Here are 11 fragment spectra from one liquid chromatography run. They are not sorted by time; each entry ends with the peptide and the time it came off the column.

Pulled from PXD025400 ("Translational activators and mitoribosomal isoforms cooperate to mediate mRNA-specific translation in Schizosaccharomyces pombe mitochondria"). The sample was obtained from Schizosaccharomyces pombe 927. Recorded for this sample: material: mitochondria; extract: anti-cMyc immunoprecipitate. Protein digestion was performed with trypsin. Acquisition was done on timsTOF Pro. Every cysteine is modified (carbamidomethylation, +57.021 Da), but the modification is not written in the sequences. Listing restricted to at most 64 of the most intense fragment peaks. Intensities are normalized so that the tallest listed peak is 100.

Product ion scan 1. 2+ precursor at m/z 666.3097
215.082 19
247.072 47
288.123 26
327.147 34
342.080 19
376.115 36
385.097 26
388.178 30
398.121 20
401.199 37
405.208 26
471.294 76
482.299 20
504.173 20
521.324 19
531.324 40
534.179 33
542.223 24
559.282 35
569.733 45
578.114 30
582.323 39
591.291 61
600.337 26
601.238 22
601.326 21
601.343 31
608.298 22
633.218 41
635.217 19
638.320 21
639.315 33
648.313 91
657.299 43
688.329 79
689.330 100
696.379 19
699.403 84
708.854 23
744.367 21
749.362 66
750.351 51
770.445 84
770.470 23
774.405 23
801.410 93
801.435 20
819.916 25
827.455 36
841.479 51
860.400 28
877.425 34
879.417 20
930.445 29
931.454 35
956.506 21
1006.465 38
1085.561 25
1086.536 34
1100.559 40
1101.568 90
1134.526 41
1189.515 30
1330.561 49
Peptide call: DMEDAAVEPINK
Confidence: confident, 99%
Fragment matches:
ion	m/z
y4	471.294
y5	600.337
y6	699.403
y7	770.445
y8	841.479
y9	956.506
y10	1085.561
b2	247.072
b3	376.115
b6	633.218
y5-H2O	582.323
p-H2O++	657.299
Looks chimeric with: TEGLELETGEPR (2+, m/z 665.83): y5 559.282, y6 688.329, y7 801.410, b9 930.445, y10 1100.559
Elution time: 54.9 minutes

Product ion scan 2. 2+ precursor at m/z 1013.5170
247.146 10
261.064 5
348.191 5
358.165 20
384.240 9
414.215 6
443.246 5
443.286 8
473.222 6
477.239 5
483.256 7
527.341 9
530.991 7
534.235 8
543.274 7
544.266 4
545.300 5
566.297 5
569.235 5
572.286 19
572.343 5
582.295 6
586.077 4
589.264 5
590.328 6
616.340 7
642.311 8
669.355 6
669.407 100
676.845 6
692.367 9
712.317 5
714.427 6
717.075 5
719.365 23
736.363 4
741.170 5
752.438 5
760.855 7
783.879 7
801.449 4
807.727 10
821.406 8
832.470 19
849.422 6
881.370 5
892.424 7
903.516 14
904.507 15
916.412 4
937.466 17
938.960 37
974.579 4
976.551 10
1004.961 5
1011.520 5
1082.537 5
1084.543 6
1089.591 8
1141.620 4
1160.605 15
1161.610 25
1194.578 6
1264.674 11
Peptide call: FVTIEEFADAAYPQLVGR
Confidence: confident, 99%
Fragment matches:
ion	m/z
y5	572.343
y6	669.407
y7	832.470
y8	903.516
y11	1160.605
b2	247.146
b3	348.191
b5	590.328
b6	719.365
b8	937.466
b11	1194.578
y11-NH3++	572.286
Elution time: 90.8 minutes

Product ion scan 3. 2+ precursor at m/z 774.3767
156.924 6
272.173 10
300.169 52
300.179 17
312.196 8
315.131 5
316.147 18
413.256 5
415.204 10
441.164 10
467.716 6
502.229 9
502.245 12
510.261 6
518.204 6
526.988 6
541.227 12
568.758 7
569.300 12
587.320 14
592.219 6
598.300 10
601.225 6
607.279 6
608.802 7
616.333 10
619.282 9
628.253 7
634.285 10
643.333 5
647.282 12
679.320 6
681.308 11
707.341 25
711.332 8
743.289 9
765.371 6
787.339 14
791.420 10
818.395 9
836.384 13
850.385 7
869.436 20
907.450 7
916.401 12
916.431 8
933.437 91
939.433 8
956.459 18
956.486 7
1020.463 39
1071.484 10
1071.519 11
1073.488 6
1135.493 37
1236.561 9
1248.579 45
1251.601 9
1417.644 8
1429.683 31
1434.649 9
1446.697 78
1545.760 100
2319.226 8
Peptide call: IWLDSPEGQEVM[Oxidation]K
Confidence: confident, 99%
Fragment matches:
ion	m/z
y6	707.341
y7	836.384
y8	933.437
y9	1020.463
y10	1135.493
y11	1248.579
y12	1434.649
b2	300.169
b3	413.256
y8-CH4SO	869.436
y8-NH3	916.401
y9-NH3++	502.229
y12-NH3	1417.644
a2	272.173
p-H2O++	765.371
internal EGQ	315.131
internal PEGQE	541.227
Elution time: 61.3 minutes

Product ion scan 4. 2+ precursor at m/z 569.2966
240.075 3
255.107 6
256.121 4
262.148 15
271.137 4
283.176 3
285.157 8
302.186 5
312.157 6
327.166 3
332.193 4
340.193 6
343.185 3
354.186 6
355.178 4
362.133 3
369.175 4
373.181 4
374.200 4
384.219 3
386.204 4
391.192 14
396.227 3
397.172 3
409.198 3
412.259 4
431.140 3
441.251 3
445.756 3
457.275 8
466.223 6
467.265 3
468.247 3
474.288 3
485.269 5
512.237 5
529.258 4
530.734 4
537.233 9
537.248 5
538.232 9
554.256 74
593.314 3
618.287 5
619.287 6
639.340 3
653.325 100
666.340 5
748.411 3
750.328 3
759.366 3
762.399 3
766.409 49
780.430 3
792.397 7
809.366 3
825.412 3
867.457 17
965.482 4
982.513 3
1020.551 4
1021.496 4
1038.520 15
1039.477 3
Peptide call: VGNTLVYESR
Confidence: confident, 99%
Fragment matches:
ion	m/z
y2	262.148
y3	391.192
y4	554.256
y5	653.325
y5++	327.166
y6	766.409
y7	867.457
y9	1038.520
b3	271.137
b5	485.269
y3-H2O	373.181
y4-NH3	537.233
y9-NH3	1021.496
b5-H2O	467.265
b5-NH3	468.247
a5	457.275
internal GNTL	386.204
Elution time: 43.5 minutes

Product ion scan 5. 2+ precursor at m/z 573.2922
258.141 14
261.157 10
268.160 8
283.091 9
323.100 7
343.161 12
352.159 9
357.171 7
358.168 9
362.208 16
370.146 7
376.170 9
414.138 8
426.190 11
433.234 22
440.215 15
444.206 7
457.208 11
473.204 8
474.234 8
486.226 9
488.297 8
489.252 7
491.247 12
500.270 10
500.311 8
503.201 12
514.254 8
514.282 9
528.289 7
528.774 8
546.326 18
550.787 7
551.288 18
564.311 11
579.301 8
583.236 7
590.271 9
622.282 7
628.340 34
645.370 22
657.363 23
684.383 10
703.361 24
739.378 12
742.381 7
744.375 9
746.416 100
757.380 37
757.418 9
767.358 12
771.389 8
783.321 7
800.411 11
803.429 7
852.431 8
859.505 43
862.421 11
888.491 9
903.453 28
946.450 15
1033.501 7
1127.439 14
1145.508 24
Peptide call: LEDNQLATNK
Confidence: confident, 99%
Fragment matches:
ion	m/z
y2	261.157
y3	362.208
y4	433.234
y5	546.326
y8	903.453
b3	358.168
y6-NH3	657.363
y7-NH3	771.389
b5-NH3	583.236
b7-NH3	767.358
Elution time: 34.1 minutes

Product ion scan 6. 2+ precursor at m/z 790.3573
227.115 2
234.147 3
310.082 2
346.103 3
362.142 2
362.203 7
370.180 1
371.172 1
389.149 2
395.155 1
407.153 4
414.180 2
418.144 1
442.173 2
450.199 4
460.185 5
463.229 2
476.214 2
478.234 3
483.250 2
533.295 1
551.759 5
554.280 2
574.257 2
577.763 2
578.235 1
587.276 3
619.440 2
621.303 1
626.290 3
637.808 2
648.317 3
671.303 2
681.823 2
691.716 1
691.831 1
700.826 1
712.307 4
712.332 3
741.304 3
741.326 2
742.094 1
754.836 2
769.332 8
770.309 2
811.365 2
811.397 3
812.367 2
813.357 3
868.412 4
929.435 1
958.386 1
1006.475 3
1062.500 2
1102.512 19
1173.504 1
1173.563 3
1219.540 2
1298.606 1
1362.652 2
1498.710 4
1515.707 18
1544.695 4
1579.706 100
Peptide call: AM[Oxidation]STAPHVEYDAGSK
Confidence: confident, 99%
Fragment matches:
ion	m/z
y2	234.147
y4	362.203
y7	769.332
y8	868.412
y10	1102.512
y10++	551.759
y11	1173.563
y11++	587.276
y12++	637.808
y14++	754.836
b4	407.153
b7	712.307
b8	811.365
b4-H2O	389.149
b5-H2O	460.185
p	1579.706
internal PHVE	463.229
internal PHVEY	626.290
Elution time: 34.2 minutes

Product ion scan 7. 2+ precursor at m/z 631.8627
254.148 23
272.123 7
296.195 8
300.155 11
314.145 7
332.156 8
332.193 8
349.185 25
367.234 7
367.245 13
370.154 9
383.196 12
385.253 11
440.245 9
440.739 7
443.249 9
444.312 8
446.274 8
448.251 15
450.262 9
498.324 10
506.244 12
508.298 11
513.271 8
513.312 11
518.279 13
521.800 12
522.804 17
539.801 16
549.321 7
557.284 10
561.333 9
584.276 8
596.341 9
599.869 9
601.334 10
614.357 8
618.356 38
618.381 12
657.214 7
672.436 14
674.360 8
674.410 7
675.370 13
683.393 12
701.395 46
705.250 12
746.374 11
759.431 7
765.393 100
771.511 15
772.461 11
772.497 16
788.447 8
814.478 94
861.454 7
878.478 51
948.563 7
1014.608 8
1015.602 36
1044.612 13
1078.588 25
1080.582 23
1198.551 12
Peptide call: AISIIM[Oxidation]GLVSSR
Confidence: confident, 99%
Fragment matches:
ion	m/z
y3	349.185
y4	448.251
y5	561.333
y6	618.356
y7	765.393
y7++	383.196
y8	878.478
y10	1078.588
y10++	539.801
y11++	596.341
b5	498.324
y3-NH3	332.156
y6-NH3	601.334
y7-CH4SO	701.395
y8-CH4SO	814.478
y8-NH3	861.454
b3-H2O	254.148
b4-H2O	367.234
Elution time: 77.7 minutes

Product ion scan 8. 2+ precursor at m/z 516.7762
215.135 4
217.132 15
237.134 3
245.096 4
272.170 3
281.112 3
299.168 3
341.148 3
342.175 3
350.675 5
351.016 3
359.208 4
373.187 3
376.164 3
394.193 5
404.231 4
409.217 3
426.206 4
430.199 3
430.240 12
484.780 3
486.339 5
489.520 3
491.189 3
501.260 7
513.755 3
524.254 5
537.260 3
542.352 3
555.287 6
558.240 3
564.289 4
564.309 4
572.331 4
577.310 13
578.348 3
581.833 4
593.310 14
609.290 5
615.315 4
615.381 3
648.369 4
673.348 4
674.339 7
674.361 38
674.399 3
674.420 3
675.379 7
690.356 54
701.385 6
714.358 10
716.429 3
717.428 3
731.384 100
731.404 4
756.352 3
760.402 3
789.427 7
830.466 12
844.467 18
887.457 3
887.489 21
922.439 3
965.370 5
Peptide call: STIGPFASPR
Confidence: confident, 99%
Fragment matches:
ion	m/z
y2	272.170
y3	359.208
y4	430.240
y5	577.310
y7	731.384
y8	844.467
b7	674.361
y3-NH3	342.175
y7-NH3	714.358
internal GPFA	373.187
Elution time: 55.0 minutes

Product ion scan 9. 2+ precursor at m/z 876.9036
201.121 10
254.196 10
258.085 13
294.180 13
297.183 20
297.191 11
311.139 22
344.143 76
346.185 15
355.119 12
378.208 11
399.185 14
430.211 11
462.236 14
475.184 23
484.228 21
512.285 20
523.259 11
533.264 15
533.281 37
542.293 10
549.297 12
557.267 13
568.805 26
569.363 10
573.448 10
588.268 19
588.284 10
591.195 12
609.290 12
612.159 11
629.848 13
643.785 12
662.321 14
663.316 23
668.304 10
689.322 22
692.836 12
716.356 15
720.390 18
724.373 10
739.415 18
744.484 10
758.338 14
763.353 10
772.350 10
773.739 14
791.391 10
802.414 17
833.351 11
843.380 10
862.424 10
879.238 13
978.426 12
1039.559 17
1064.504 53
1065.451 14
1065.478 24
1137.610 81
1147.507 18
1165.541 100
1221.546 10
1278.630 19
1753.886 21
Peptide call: DIDMLTSDSLEAEWK
Confidence: confident, 99%
Fragment matches:
ion	m/z
y3	462.236
y4	533.264
y5	662.321
y7	862.424
y9	1064.504
y10	1165.541
y11	1278.630
b3	344.143
b4	475.184
b5	588.268
b6	689.322
b9	978.426
y10-H2O	1147.507
b7-H2O	758.338
a2	201.121
Elution time: 88.8 minutes

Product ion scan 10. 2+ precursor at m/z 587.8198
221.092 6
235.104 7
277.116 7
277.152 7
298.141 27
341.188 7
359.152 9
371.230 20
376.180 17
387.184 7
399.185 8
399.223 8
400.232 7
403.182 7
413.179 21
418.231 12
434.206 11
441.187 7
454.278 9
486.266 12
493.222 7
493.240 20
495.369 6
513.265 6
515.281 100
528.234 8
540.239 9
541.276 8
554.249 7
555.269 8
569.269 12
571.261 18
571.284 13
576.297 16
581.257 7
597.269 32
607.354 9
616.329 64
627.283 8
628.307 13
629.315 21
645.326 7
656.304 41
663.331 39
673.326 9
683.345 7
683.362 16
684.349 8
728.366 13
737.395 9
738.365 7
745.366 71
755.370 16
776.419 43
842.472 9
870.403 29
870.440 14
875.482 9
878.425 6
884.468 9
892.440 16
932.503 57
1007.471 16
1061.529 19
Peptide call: LEGVISSLDNK
Confidence: confident, 99%
Fragment matches:
ion	m/z
y3	376.180
y5	576.297
y6	663.331
y7	776.419
y8	875.482
y9	932.503
b4	399.223
y3-NH3	359.152
y6-H2O	645.326
a4	371.230
internal SSLD	403.182
Elution time: 58.4 minutes

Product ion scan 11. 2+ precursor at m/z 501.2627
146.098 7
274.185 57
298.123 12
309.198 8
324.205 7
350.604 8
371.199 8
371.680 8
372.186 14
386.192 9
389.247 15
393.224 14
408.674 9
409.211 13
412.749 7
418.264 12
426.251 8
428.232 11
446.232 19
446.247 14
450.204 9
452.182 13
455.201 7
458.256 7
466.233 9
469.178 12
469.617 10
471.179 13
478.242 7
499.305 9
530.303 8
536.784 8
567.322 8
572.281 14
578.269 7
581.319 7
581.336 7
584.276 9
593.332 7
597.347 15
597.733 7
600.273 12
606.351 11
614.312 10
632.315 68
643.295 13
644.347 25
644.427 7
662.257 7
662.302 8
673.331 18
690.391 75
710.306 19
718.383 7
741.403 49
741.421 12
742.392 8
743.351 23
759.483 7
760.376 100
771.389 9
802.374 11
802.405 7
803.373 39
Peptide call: QLQWGDVR
Confidence: confident, 99%
Fragment matches:
ion	m/z
y2	274.185
y4	446.232
y5	632.315
y6	760.376
y3-H2O	371.199
y3-NH3	372.186
y4-H2O	428.232
y5-H2O	614.312
y6-NH3	743.351
y6-H2O++	371.680
Elution time: 54.7 minutes